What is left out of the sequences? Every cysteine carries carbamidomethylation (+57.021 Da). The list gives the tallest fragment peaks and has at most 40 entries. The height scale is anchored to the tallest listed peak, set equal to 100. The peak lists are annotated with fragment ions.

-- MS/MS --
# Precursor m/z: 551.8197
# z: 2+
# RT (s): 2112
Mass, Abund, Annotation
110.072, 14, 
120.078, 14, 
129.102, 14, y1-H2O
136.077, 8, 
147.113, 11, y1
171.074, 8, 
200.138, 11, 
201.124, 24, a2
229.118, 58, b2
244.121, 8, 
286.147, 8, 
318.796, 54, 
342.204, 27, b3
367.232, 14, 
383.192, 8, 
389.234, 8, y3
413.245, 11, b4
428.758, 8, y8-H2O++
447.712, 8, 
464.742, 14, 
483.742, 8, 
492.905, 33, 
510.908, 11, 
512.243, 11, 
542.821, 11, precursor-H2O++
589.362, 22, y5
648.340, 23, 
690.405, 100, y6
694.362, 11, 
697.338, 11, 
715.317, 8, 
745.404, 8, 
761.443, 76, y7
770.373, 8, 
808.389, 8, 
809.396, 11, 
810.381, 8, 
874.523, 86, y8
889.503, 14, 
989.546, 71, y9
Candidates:
- LDLATSLLEK [high, 99%]
Modifications: none
Formula: C49H87N11O17
Calculated mass: 1101.6281 Da
Bond coverage: 7 of 9
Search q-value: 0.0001
Observed mass: 1101.625 Da
Order not shown by the fragments: S6-L7, L8-E9

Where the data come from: The sample was obtained from Actinidia chinensis. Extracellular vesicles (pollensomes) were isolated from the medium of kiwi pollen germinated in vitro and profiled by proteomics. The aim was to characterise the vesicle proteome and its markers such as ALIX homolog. The sample: material: extracellular vesicles from pollen; treatment: germinated pollen; medium: germination medium (10% sucrose, boric acid, calcium nitrate). Cleaved with trypsin. The instrument in this experiment was TripleTOF 6600.